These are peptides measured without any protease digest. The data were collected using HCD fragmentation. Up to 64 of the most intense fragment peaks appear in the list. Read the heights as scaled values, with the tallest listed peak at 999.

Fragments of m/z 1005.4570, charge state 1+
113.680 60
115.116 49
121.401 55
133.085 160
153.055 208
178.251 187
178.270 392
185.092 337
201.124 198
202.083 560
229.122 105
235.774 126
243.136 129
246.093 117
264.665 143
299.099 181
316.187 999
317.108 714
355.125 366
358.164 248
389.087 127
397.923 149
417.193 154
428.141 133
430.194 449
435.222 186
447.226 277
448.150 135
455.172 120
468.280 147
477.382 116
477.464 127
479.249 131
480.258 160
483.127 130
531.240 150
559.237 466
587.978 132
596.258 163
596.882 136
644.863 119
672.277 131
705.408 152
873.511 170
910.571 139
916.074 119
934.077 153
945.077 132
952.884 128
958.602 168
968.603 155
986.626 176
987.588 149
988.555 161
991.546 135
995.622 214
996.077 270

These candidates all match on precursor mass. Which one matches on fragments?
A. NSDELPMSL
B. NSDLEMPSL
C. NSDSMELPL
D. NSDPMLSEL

B - NSDLEMPSL. For the b and y ions, the match counts are 4 for A, 6 for B, 2 for C and 2 for D.

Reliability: confident, 99%
Peak assignments:
| m/z | ion |
|---|---|
| 316.187 | y3 |
| 317.108 | b3 |
| 202.083 | b2 |
| 559.237 | b5 |
| 430.194 | b4 |
| 447.226 | y4 |
| 358.164 | int(DLE) |
| 201.124 | y2-H2O |
| 531.240 | a5 |